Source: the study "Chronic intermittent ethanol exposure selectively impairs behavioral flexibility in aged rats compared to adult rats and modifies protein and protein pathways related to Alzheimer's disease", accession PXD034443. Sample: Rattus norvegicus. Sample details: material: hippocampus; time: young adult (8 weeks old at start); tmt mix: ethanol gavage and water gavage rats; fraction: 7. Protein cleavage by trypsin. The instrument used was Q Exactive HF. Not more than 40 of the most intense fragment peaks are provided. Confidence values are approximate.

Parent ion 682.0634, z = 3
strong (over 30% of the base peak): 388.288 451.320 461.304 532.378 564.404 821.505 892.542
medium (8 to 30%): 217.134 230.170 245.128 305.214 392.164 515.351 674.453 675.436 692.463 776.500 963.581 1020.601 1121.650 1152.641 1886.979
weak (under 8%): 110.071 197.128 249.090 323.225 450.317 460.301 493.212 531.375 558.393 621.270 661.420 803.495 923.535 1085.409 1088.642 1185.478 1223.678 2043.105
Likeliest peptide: VK[TMTpro]PFM[Oxidation]TGAAEQIK[TMTpro], almost certain
Formula: C80[13C]14H156N18[15N]4O25S
Calculated mass: 2043.1684 Da
Mass error: -0.0 ppm
Share of listed intensity explained: 71%
Backbone bonds with an ion: 10 of 12
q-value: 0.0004
Order not shown by the fragments: V1-K2, P3-F4
What each peak is:
451.320  y1
532.378  b2
564.404  y2
821.505  y4
892.542  y5
692.463  y3
392.164  PFM[Oxidation] internal
305.214  whole tag
245.128  PF internal
217.134  PF-CO internal
675.436  y3-NH3
1020.601  y7
1121.650  y8
1152.641  b8
776.500  b4
674.453  y3-H2O
515.351  b2-NH3
963.581  y6
803.495  y4-H2O
923.535  b5
621.270  PFM[Oxidation]TGA internal
493.212  PFM[Oxidation]T internal
1223.678  b9
1088.642  b8-CH4SO
249.090  M[Oxidation]T internal